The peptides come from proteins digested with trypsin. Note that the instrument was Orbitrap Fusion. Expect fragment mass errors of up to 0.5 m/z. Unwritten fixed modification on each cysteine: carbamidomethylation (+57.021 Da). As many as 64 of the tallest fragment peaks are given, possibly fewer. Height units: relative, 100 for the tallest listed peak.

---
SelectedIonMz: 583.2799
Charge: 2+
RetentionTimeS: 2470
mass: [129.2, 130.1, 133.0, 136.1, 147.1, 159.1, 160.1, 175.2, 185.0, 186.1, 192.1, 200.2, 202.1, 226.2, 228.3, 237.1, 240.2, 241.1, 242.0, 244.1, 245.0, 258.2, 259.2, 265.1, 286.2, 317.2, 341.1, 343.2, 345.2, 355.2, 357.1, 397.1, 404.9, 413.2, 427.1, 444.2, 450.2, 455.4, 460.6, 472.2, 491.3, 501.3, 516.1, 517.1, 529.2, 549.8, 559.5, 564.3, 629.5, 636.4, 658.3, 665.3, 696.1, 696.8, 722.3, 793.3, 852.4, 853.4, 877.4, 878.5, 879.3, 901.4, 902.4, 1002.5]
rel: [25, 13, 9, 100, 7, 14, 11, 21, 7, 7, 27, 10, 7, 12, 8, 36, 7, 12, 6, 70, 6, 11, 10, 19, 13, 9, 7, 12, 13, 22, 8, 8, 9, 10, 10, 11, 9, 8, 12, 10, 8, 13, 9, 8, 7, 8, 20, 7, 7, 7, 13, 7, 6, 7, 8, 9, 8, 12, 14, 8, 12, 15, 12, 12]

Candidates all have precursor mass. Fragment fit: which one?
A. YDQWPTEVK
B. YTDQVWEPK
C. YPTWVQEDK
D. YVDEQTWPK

B

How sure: almost certain, 99%
Peak assignments:
m/z 147.1: y1+ +K
m/z 244.1: y2+ +P
m/z 658.3: y5+ +VWE
m/z 901.4: y7+ +DQ
m/z 1002.5: y8+ +T
m/z 265.1: b2+ +YT
m/z 793.3: b6+
m/z 129.2: y1-H2O+
m/z 226.2: y2-H2O+
m/z 355.2: y3-H2O+
m/z 491.3: b4-NH3+
m/z 237.1: a2+
m/z 159.1: immonium W